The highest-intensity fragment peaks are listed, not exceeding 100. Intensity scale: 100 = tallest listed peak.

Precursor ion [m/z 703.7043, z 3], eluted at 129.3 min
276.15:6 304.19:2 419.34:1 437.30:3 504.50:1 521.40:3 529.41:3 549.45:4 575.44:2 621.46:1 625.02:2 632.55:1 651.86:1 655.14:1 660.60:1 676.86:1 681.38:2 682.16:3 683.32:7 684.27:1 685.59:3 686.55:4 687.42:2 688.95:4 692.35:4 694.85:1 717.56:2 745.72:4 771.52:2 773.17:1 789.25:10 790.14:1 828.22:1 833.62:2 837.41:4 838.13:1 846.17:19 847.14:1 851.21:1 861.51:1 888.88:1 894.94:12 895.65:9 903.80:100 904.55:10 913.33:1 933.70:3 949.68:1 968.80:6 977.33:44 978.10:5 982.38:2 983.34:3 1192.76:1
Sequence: [Carbamidomethyl]-VFDNSQLVAEYAADIIRK 0.80
Neutral mass: 2108.091 Da
Interpreted peaks:
529.41	y4
681.38	y12(2+)
745.72	y13(2+)
789.25	y14(2+)
846.17	y15(2+)
977.33	y17(2+)
688.95	b12-18(2+)
276.15	a2
903.80	y16(2+) or b16(2+)

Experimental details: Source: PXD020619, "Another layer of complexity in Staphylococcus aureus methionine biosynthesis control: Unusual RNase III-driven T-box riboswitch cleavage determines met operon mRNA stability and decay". The sample was sourced from Staphylococcus aureus subsp. aureus str. Newman. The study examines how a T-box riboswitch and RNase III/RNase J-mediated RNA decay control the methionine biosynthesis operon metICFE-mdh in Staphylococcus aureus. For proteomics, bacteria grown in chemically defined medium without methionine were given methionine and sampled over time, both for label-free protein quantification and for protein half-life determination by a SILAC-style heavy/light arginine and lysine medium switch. Cleaved with trypsin. Dissociation method: CID. Fragment tolerance: 0.5 m/z.